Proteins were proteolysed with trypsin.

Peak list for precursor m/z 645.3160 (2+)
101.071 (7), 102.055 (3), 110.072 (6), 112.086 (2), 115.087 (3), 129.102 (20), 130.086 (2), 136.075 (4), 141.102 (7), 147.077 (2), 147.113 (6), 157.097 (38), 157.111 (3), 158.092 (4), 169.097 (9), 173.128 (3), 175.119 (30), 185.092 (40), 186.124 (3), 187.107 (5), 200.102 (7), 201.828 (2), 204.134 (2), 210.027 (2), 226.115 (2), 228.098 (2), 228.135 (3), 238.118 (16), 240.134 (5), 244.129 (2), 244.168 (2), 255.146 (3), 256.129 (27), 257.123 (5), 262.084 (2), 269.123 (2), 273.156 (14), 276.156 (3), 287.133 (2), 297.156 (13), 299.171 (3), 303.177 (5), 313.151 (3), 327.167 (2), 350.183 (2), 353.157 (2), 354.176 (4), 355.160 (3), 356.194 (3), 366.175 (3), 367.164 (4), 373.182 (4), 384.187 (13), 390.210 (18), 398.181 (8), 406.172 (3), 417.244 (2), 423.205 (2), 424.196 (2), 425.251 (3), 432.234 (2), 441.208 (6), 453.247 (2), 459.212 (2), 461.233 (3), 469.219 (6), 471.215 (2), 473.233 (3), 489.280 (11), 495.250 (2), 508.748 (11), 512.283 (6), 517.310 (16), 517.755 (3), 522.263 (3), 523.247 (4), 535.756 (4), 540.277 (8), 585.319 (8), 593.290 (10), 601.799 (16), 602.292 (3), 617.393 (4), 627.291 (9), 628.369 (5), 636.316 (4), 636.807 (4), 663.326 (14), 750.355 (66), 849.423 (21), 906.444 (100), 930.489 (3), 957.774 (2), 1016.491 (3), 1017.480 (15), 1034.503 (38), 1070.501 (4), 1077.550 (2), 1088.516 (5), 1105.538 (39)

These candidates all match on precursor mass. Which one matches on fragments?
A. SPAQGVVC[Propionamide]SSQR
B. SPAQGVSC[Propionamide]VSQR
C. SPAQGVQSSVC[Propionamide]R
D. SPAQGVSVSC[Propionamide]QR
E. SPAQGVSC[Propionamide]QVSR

SPAQGVSC[Propionamide]VSQR, option B. Series b and y, matched ions: 15 for A, 17 for B, 13 for C, 15 for D and 15 for E.

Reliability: very likely, 90%
Ions assigned:
imm. Q 101.07
imm. R-NH3 112.09
PA-CO internal 141.10
a2 157.10
y1-NH3 158.09
PA internal 169.10
y1 175.12
b2 185.09
VS internal 187.11
AQ internal 200.10
a3 228.14
b3-H2O 238.12
GVS internal 244.13
b3 256.13
AQG internal 257.12
SC[Propionamide] internal 262.08
PAQ internal 297.16
y2 303.18
PAQG internal 354.18
a4 356.19
b4-H2O 366.18
b4-NH3 367.16
y3-NH3 373.18
b4 384.19
y3 390.21
b5 441.21
PAQGV internal 453.25
y4 489.28
y9-H2O++ 508.75
a6 512.28
y9++ 517.76
b6-H2O 522.26
b6-NH3 523.25
b6 540.28
y11-NH3++ 593.29
y11++ 601.80
precursor-H2O++ 636.32
precursor-NH3++ 636.81
y5 663.33
y6 750.36
y7 849.42
y8 906.44
y9-H2O 1016.49
y9-NH3 1017.48
y9 1034.50
y10-NH3 1088.52
y10 1105.54